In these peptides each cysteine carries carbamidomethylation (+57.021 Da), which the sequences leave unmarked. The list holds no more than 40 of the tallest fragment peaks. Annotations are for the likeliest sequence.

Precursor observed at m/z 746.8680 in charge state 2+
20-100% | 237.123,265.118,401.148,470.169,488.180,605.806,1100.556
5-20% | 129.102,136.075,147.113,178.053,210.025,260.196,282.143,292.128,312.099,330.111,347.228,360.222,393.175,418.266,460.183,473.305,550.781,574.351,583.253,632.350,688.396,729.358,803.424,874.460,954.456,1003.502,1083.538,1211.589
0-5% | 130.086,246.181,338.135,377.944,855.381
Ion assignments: 129.102 (y1-18), 130.086 (y1-17), 136.075 (immonium Y), 147.113 (y1), 237.123 (a2), 246.181 (y2), 265.118 (b2), 292.128 (int YQ), 360.222 (y3), 393.175 (b3), 473.305 (y4), 550.781 (y10^2), 574.351 (y5), 605.806 (y11-18^2), 688.396 (y6), 803.424 (y7), 874.460 (y8), 1003.502 (y9), 1083.538 (y10-17), 1100.556 (y10), 1211.589 (y11-17)
Peptide candidates:
- TYQPEADNTLNVK - 99%
PTMs: none
Calculated mass: 1491.7205 Da
Mass error: +0.6 ppm
Intensity explained: 61%
Cleavages seen: 11 of 12
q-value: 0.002
Termini: one end was not made by the enzyme

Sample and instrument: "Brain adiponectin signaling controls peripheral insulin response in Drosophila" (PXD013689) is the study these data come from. Species of origin: Drosophila melanogaster. Anti-Myc µMACS immunoprecipitation from whole larval lysate, SDS elution, trypsin digestion, nanoLC-MS/MS on EASY-nLC 1000 with Q Exactive Plus; Mascot/Proline identification, spectral-count quantification with an edgeR negative-binomial test. Conditions of this sample: material: whole larvae lysate; extract: anti-Myc immunoprecipitation. Proteins were cut into peptides with trypsin.